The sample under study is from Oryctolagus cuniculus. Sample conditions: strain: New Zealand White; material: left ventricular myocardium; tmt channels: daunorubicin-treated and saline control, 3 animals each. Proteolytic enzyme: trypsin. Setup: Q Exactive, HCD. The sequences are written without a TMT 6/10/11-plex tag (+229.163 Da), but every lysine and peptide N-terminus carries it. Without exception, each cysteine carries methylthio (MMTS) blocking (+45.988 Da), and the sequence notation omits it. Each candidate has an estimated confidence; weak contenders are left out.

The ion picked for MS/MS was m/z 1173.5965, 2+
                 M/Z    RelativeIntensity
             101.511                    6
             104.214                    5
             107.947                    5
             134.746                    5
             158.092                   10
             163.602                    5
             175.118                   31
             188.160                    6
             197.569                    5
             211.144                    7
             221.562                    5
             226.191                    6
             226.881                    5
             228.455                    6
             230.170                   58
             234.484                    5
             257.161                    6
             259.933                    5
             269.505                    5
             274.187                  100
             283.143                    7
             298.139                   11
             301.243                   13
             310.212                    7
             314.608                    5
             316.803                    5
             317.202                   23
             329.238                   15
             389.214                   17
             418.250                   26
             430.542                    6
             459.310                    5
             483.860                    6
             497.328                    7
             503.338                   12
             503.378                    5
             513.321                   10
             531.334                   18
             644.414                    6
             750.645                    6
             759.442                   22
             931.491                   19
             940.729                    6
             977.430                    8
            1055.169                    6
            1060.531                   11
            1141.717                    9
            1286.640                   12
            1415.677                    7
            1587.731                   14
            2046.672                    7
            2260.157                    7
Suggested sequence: STLLDGDEPLVYFYDDVR
Probability correct: 0.99
Runners-up: none found
PTMs: only the fixed ones
Formula: C104[13C]4H161N22[15N]O35
Precursor mass error: +6.6 ppm
Cleavages seen: 11 of 17
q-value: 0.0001
Protein match: Acyl-CoA synthetase long chain family member 1 (G1SPB6)
Location: 73-90
Neutral mass: 2345.178 Da
Ion assignments: 274.187 is y2, 230.170 is cleaved tag, 175.118 is y1, 418.250 is b2, 317.202 is b1, 759.442 is b5, 931.491 is b7, 531.334 is b3, 389.214 is y3, 1587.731 is y13, 1286.640 is y10, 503.338 is a3, 1060.531 is b8, 513.321 is b3-H2O, 158.092 is y1-NH3, 977.430 is y7, 1415.677 is y11, 310.212 is internal PLV, 211.144 is internal PL, 644.414 is b4, 257.161 is y2-NH3